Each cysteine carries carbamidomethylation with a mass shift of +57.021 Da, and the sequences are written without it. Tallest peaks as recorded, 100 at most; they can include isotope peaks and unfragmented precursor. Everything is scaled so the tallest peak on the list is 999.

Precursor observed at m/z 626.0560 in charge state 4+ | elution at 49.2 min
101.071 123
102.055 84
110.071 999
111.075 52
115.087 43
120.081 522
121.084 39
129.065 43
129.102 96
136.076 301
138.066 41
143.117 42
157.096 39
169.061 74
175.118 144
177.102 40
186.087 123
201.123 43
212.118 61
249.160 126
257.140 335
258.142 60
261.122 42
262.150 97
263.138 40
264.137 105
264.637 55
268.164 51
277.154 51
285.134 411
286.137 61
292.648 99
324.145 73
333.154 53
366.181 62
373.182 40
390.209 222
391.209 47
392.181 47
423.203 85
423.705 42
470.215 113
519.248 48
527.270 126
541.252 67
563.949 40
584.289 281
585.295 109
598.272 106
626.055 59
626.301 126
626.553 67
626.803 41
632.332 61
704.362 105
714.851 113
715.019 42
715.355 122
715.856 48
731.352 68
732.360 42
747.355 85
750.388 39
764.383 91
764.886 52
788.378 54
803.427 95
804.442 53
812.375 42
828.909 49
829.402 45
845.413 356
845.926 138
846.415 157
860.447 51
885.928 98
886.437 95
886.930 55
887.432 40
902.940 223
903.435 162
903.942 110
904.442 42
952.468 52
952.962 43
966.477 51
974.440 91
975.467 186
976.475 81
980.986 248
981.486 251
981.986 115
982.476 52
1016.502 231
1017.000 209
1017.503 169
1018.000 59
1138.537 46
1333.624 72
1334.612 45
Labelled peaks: 175.118 (y1) | 262.150 (y2) | 390.209 (y3) | 527.270 (y4) | 264.137 (y4^2) | 584.289 (y5) | 292.648 (y5^2) | 731.352 (y6) | 366.181 (y6^2) | 788.378 (y7) | 423.203 (y8^2) | 974.440 (y9) | 1333.624 (y12) | 563.949 (y15^3) | 902.940 (y16^2) | 952.468 (y17^2) | 980.986 (y18^2) | 1016.502 (y19^2) | 285.134 (b2) | 470.215 (b4) | 541.252 (b5) | 598.272 (b6) | 812.375 (b8) | 714.851 (b13^2) | 764.383 (b14^2) | 828.909 (b15^2) | 885.928 (b17^2) | 747.355 (b21^3) | 373.182 (y3-NH3) | 324.145 (b3-H2O) | 257.140 (a2) | 626.055 (parent^4) | 129.065 (internal AG) | 129.102 (internal GV-CO) | 157.096 (internal GV) | 186.087 (internal GQ) | 201.123 (internal SL) | 261.122 (internal PY) | 263.138 (internal YV) | 286.137 (internal VEG) | 333.154 (internal FGQ) | 392.181 (internal YVE) | 101.071 (Q immonium) | 102.055 (E immonium) | 110.071 (H immonium) | 120.081 (F immonium) | 136.076 (Y immonium) | 111.075 (H immonium+i) | 121.084 (F immonium+i) | 258.142 (a2+i) | 264.637 (y4^2+i) | 391.209 (y3+i) | 423.705 (y8^2+i) | 585.295 (y5+i) | 626.301 (parent^4+i) | 626.553 (parent^4+2i) | 626.803 (parent^4+3i) | 715.355 (b13^2+i) | 715.856 (b13^2+2i) | 732.360 (y6+i) | 764.886 (b14^2+i) | 886.437 (b17^2+i) | 903.435 (y16^2+i) | 903.942 (y16^2+2i) | 904.442 (y16^2+3i) | 952.962 (y17^2+i) | 981.486 (y18^2+i) | 981.986 (y18^2+2i) | 1017.000 (y19^2+i) | 1017.503 (y19^2+2i) | 1018.000 (y19^2+3i)
Match: HFGQAGVDSLRPYVEGGFGHQSR
ID confidence: very high
Alternatives: none in contention
Theoretical neutral mass: 2500.1996 Da
Precursor error: -1.9 ppm
Share of listed intensity explained: 79%
Bonds covered: 17 of 22
Measured neutral mass: 2500.195 Da
Order not fixed by the main ion series: H1-F2, G3-Q4, S9-R11, P12-Y13

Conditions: The enzyme used for digestion was trypsin. Spectra were recorded on Q Exactive HF using HCD fragmentation.